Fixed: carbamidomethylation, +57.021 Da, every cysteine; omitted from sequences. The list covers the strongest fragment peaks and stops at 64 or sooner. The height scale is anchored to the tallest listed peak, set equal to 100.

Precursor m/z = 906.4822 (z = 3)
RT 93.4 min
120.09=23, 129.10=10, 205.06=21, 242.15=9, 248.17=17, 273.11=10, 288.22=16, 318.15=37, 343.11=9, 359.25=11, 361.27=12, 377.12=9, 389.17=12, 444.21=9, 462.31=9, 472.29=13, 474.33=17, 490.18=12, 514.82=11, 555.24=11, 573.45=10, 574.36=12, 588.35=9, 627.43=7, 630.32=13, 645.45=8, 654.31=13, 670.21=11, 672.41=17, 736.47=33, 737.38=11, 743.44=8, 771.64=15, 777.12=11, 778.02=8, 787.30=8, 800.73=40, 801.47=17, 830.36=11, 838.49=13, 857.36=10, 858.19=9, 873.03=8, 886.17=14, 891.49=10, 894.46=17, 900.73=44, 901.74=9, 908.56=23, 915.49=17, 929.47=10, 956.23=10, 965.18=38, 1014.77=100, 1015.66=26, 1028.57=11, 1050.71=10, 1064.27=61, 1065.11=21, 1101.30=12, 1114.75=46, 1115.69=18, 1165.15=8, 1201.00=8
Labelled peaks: 248.17 y2 +TK, 377.12 y3 +E, 474.33 y4 +P, 630.32 y5 +R, 915.49 y8 +DAV, 1028.57 y9 +L, 514.82 y9++, 588.35 y10++ +F, 965.18 y17++, 1014.77 y18++ +V, 1064.27 y19++ +V, 1114.75 y20++ +T, 1165.15 y21++ +T, 777.12 y21+++, 1201.00 y22++ +A, 800.73 y22+++, 838.49 y23+++ +I, 205.06 b2 +FG, 318.15 b3 +I, 389.17 b4 +A, 490.18 b5 +T, 129.10 y1-H2O, 472.29 b5-H2O, 361.27 a4, 462.31 a5, 672.41 b7-H2O or b13++, 736.47 y13++ or b14++, 900.73 parent-H2O+++, 120.09 imm(F)
First choice: FGIATTVVDARDPQAFLDAVRPETK (0.99)
Theoretical neutral mass: 2716.4184 Da
Bond coverage: 14 of 24
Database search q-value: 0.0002
Source protein: O-succinylhomoserine sulfhydrylase (metZ, A0ABU5LU80)
Location: 134-158
Observed mass: 2716.425 Da
Order taken from the database: F1-G2, D9-A15, D18-V20, T24-K25

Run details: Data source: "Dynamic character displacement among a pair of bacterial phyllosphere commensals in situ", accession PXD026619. The study covers Rhizobium sp. Leaf68 and Sphingomonas sp. Leaf257. For digestion, trypsin was used. Peptides were fragmented with HCD and the spectra were recorded on Orbitrap Fusion. Fragments were measured at unit resolution, so match them within 0.5 m/z.